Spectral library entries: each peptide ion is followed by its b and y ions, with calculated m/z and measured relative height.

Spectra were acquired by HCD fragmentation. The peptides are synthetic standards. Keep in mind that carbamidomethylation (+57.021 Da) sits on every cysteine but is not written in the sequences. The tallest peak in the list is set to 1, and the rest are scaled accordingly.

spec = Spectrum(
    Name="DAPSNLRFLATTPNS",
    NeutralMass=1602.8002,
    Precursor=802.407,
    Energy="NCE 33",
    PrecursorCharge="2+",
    peakList={187.071: (0.02, "b2"), 220.093: (0.15, "y2"), 317.146: (1.00, "y3"), 418.193: (0.14, "y4"), 507.772: (0.01, "b9²⁺"), 754.384: (0.03, "b7"), 901.453: (0.03, "b8"), 1006.532: (0.03, "y9"), 1014.537: (0.08, "b9"), 1085.574: (0.10, "b10"), 1119.616: (0.01, "y10"), 1186.621: (0.08, "b11"), 1233.659: (0.01, "y11"), 1287.669: (0.25, "b12"), 1320.691: (0.01, "y12"), 1417.743: (0.02, "y13")}
)

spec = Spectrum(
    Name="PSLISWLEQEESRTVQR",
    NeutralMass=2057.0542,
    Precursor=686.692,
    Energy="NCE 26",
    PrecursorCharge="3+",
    peakList={185.092: (0.10, "b2"), 298.176: (0.16, "b3"), 411.260: (0.10, "b4"), 498.292: (0.04, "b5"), 566.789: (0.03, "y9²⁺"), 631.310: (0.09, "y10²⁺"), 687.852: (0.16, "y11²⁺"), 780.892: (0.27, "y12²⁺"), 824.408: (1.00, "y13²⁺"), 880.950: (0.55, "y14²⁺"), 937.492: (0.43, "y15²⁺"), 981.008: (0.49, "y16²⁺")}
)

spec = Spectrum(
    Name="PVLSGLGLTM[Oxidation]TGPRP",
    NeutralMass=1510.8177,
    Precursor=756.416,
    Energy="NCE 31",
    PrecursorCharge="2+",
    peakList={116.071: (0.08, "y1"), 197.128: (1.00, "b2"), 310.213: (0.28, "b3"), 369.224: (0.05, "y3"), 397.245: (0.10, "b4"), 426.246: (0.10, "y4"), 454.266: (0.11, "b5"), 527.294: (0.09, "y5"), 567.350: (0.08, "b6"), 624.372: (0.07, "b7"), 674.329: (0.07, "y6"), 775.377: (0.12, "y7"), 888.461: (0.06, "y8"), 945.482: (0.48, "y9"), 1058.566: (0.14, "y10"), 1115.588: (0.27, "y11"), 1202.620: (0.48, "y12"), 1315.704: (0.37, "y13")}
)

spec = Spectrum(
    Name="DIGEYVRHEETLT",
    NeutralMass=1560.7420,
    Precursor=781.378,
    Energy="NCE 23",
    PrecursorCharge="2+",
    peakList={229.118: (0.04, "b2"), 233.150: (0.03, "y2"), 286.140: (0.02, "b3"), 334.197: (0.02, "y3"), 415.182: (0.04, "b4"), 463.240: (0.02, "y4"), 550.262: (0.05, "b9²⁺"), 574.291: (0.02, "y9²⁺"), 578.246: (0.02, "b5"), 592.282: (0.01, "y5"), 614.783: (0.23, "b10²⁺"), 638.812: (0.02, "y10²⁺"), 665.307: (0.78, "b11²⁺"), 667.323: (0.20, "y11²⁺"), 677.314: (0.03, "b6"), 721.849: (1.00, "b12²⁺"), 723.865: (0.20, "y12²⁺"), 729.341: (0.05, "y6"), 833.415: (0.05, "b7"), 885.442: (0.07, "y7"), 970.474: (0.04, "b8"), 984.511: (0.04, "y8"), 1099.517: (0.04, "b9"), 1147.574: (0.04, "y9"), 1228.559: (0.03, "b10"), 1333.638: (0.03, "y11")}
)